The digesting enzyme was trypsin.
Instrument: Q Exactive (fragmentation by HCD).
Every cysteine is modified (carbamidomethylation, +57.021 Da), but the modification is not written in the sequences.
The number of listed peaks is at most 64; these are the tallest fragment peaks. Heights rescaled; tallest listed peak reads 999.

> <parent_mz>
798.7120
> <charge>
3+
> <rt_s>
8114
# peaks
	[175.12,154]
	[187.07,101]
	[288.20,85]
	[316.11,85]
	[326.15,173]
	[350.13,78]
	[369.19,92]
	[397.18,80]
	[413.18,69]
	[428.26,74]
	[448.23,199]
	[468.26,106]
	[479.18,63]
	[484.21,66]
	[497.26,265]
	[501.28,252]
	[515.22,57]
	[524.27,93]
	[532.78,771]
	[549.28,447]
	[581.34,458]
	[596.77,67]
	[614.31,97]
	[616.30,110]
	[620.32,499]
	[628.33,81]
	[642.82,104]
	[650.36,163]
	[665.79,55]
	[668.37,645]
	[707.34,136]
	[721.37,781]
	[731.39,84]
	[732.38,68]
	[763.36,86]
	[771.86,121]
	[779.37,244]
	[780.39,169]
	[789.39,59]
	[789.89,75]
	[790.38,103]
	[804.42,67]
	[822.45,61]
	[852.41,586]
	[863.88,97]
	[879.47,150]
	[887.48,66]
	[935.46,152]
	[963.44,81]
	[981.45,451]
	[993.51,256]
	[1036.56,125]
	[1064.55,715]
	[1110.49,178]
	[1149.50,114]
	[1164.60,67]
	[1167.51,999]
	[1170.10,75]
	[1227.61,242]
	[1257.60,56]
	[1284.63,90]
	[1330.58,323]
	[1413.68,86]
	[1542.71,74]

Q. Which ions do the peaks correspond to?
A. 175.12 -> y1+ +R, 288.20 -> y2+ +L, 448.23 -> y3+ +C, 549.28 -> y4+ +T, 620.32 -> y5+ +A, 721.37 -> y6+ +T, 852.41 -> y7+ +M, 981.45 -> y8+ +E, 1110.49 -> y9+ +E, 1167.51 -> y10+ +G, 1330.58 -> y11+ +Y, 665.79 -> y11++, 863.88 -> y16++, 369.19 -> b3+ +RPD, 468.26 -> b4+ +V, 581.34 -> b5+ +I, 668.37 -> b6+ +S, 822.45 -> b8+ +PG, 879.47 -> b9+ +G, 993.51 -> b10+ +N, 497.26 -> b10++, 1064.55 -> b11+ +A, 532.78 -> b11++, 1227.61 -> b12+ +Y, 614.31 -> b12++, 1284.63 -> b13+ +G, 642.82 -> b13++, 1413.68 -> b14+ +E, 707.34 -> b14++, 1542.71 -> b15+ +E, 771.86 -> b15++, 963.44 -> y8-H2O+, 1149.50 -> y10-H2O+, 650.36 -> b6-H2O+, 524.27 -> b11-NH3++, 1036.56 -> a11+, 187.07 -> int(GE), 316.11 -> int(GEE), 326.15 -> int(PGGN), 350.13 -> int(YGE), 397.18 -> int(PGGNA), 479.18 -> int(YGEE)

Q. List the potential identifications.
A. RPDVISPGGNAYGEEMTATCLR
Estimated probability: 0.99

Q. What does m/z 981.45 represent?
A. The signal at m/z 981.45 is annotated y8+: the last 8 residues (EMTATCLR), charge 1+.

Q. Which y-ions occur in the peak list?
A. y1, y2, y3, y4, y5, y6, y7, y8, y9, y10, y11 and y16.

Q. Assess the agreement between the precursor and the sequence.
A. Against the calculated m/z of 798.7107, the error is +1.6 ppm.

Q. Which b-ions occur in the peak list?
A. b3, b4, b5, b6, b8, b9, b10, b11, b12, b13, b14 and b15.